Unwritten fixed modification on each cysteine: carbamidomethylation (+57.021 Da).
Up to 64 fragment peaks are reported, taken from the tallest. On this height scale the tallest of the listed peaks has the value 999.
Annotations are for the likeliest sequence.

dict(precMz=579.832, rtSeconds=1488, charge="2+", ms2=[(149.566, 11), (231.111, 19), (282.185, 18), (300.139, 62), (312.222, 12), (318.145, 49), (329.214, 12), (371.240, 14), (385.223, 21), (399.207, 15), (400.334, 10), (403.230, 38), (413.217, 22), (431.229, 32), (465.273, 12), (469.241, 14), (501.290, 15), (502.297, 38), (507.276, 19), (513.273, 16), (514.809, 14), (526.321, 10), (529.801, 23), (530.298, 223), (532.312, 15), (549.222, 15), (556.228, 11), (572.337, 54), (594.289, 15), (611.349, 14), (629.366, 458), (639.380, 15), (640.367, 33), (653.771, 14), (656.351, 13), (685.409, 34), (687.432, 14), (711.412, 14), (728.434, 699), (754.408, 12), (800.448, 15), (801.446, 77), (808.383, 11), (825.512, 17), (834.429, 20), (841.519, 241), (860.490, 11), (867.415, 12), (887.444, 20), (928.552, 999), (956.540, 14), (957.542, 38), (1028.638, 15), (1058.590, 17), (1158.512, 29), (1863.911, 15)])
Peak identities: {"231.111": "b2", "300.139": "b3-H2O", "318.145": "b3", "385.223": "y3-NH3", "413.217": "b4-H2O", "431.229": "b4", "513.273": "y4-NH3", "530.298": "b5", "611.349": "b6-H2O", "629.366": "b6", "711.412": "y6-NH3", "728.434": "y6", "841.519": "y7", "928.552": "y8"}
Hits:
* MVSIVVQQVR, 0.99
Calculated mass: 1157.6591 Da; Intensity explained: 78%; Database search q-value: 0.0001; From protein: Uncharacterized protein (PDIGIT_LOCUS7175, A0A9W4UFV2)

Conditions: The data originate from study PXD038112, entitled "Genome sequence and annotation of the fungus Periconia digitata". The sample was obtained from Periconia digitata. Experimental condition: strain: Y3 (CNCM I-4278); material: mycelium. Protease for the digest: trypsin. Instrument: timsTOF Pro.